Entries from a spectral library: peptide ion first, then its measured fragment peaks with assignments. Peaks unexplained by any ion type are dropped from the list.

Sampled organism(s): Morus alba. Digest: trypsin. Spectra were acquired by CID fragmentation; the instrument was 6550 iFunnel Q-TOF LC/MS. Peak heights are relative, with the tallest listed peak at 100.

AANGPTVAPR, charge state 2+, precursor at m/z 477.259
70.0622: 43 "immonium P"
87.0537: 95 "immonium N"
115.0888: 53 "a2"
143.0809: 20 "b2"
172.0718: 17 "internal NG"
257.1274: 18 "b3"
272.1686: 28 "y2"
320.6861: 66 "y6²⁺"
343.2064: 68 "y3"
349.2075: 29 "y7²⁺"
397.7026: 24 "y8-NH3²⁺"
406.2166: 42 "y8²⁺"
433.2257: 63 "y9-NH3²⁺"
468.2539: 71 "prec-H2O²⁺"
468.7433: 100 "prec-NH3²⁺"
640.3754: 60 "y6"
665.3284: 20 "b8-NH3"
697.3940: 86 "y7"
811.4308: 31 "y8"
How sure: 90%

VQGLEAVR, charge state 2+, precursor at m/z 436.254
72.0806: 100 "immonium V"
86.0960: 14 "immonium L/I"
211.1074: 12 "b2-NH3"
228.1341: 78 "b2"
274.1832: 22 "y2"
386.7179: 23 "y7²⁺"
474.2752: 17 "y4"
644.3676: 82 "y6"
How sure: 90%

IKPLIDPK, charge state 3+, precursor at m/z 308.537
70.0640: 42 "immonium P"
84.0803: 17 "immonium K-NH3"
86.0954: 100 "immonium L/I"
101.1058: 4 "immonium K"
129.1007: 38 "y1-H2O"
147.1114: 13 "y1"
183.1487: 9 "internal PL-CO"
211.1441: 5 "internal PL"
244.1647: 96 "y2"
340.7191: 31 "b6²⁺"
341.7094: 5 "y6²⁺"
359.1927: 14 "y3"
405.7589: 15 "y7²⁺"
439.2552: 21 "internal PLID"
452.3197: 9 "b4"
472.2781: 4 "y4"
567.3530: 32 "y5-H2O"
How sure: 99%

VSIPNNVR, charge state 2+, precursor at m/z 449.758
70.0649: 6 "immonium P"
72.0797: 16 "immonium V"
86.0958: 100 "immonium L/I"
159.1137: 5 "a2"
175.1178: 5 "y1"
187.1081: 30 "b2"
282.1793: 35 "b3-H2O"
300.1676: 20 "y5²⁺"
356.7037: 18 "y6²⁺"
502.2776: 3 "y4"
599.3253: 66 "y5"
799.4370: 9 "y7"
How sure: 98%